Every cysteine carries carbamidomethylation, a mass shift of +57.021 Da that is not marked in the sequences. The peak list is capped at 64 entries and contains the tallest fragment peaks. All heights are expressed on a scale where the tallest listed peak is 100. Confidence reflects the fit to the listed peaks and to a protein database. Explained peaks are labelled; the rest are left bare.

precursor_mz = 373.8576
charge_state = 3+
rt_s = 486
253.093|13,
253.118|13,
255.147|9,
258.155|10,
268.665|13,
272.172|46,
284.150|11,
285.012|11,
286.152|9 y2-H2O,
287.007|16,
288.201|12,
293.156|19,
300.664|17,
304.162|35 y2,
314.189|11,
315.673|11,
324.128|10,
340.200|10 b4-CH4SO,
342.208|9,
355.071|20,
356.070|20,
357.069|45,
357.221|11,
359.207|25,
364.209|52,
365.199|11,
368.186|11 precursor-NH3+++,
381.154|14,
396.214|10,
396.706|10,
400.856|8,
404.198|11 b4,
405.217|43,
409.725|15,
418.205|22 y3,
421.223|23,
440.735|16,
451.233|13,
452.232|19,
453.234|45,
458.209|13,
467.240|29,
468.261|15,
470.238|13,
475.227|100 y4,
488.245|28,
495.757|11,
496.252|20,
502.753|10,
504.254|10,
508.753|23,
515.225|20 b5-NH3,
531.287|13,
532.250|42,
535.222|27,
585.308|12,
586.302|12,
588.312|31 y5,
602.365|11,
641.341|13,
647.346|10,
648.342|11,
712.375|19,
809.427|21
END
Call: KM(+15.99)AGQLGNER (prob. 99%)
Molecular formula: C44H78N16O16S; Calculated monoisotopic mass: 1118.5502 Da; Precursor error: +0.6 ppm

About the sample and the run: Digestion of the proteins employed trypsin. The spectra come from Orbitrap Exploris 480, and fragmentation was by HCD.